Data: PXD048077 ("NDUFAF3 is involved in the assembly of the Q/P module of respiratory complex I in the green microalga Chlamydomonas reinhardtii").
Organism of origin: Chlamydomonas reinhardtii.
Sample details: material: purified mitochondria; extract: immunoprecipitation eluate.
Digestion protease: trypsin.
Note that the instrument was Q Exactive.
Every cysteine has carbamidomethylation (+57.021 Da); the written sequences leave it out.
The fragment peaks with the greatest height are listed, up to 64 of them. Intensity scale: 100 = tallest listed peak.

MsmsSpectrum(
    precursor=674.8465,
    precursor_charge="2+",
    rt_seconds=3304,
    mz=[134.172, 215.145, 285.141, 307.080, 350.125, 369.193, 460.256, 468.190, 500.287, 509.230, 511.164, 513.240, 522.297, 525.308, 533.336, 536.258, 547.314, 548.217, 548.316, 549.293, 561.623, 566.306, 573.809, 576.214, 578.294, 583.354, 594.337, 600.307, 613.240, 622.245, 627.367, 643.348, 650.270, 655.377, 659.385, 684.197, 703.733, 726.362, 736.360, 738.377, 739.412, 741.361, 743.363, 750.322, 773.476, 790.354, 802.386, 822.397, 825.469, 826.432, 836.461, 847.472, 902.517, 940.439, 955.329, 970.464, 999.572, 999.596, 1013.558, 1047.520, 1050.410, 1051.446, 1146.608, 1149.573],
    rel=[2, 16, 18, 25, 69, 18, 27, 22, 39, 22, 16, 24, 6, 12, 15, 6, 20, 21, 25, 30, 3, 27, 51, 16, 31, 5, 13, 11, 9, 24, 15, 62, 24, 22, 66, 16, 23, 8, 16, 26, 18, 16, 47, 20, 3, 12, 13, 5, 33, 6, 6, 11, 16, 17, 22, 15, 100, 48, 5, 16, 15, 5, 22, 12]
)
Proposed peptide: AMM(+15.99)PELLASIEK
P(correct): 0.90
Elemental formula: C58H101N13O19S2
Precursor mass error: +0.5 ppm
Observed mass: 1347.678 Da
Stretches of unproven order: A1-M2, A8-K12
Ion assignments: 350.125 -> b3, 500.287 -> y9++, 547.314 -> y5, 548.217 -> a5, 573.809 -> y10++, 576.214 -> b5, 773.476 -> y7, 802.386 -> b7, 902.517 -> y8, 999.572 -> y9, 1146.608 -> y10